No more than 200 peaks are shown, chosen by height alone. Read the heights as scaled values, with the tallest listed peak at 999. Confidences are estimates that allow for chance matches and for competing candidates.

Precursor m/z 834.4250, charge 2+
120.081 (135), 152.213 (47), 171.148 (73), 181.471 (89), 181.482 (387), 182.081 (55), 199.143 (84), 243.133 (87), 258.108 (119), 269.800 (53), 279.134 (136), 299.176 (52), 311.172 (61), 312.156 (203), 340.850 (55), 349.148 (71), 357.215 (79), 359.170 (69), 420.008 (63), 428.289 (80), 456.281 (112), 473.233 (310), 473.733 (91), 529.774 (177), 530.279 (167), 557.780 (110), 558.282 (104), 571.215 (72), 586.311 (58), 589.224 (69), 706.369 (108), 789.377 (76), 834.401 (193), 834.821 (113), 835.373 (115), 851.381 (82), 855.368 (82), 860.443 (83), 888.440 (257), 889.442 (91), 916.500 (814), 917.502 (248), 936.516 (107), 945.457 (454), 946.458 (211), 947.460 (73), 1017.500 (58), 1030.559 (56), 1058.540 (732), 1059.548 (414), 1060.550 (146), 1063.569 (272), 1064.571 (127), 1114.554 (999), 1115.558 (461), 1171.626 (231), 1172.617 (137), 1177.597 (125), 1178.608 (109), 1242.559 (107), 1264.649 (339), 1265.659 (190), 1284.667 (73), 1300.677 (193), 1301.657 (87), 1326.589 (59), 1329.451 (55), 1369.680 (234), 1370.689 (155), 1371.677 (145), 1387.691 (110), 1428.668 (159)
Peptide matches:
  RGSC[Carbamidomethyl]VTQVGLLESVY: almost certain, 99%
Calculated monoisotopic mass: 1666.8349 Da | Error: +0.4 ppm | Matched intensity: 36% | Backbone bonds with an ion: 8 of 14 | Termini: one end was not made by the enzyme
Peak assignments: 182.081: y1+, 789.377: b7+, 888.440: b8+, 945.457: b9+, 473.233: b9++, 1058.540: b10+, 529.774: b10++, 1171.626: b11+, 586.311: b11++, 1300.677: b12+, 1387.691: b13+, 1369.680: b13-H2O+, 860.443: a8+, 473.733: b9++ 13C, 530.279: b10++ 13C, 889.442: b8+ 13C, 946.458: b9+ 13C, 947.460: b9+ 13C2, 1059.548: b10+ 13C, 1060.550: b10+ 13C2, 1370.689: b13-H2O+ 13C

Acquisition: This one is from Homo sapiens. The study asks which post-translational modifications leucyl-tRNA synthetase (LARS) acquires when cells are stimulated with amino acids, linked to its lysosomal, mTORC1-activating role. FLAG-tagged LARS expressed in HEK293T cells was affinity-purified after 24 h amino acid starvation or after 1 h amino acid restimulation, and the LARS gel band was analysed for phosphorylation. Experimental condition: strain: HEK293T; material: cells; genotype: overexpression of FLAG-tagged LARS; extract: anti-FLAG affinity purification, in-gel digest of LARS band. Cleavage enzyme: trypsin. The mass spectrometer used for acquisition was Orbitrap Eclipse.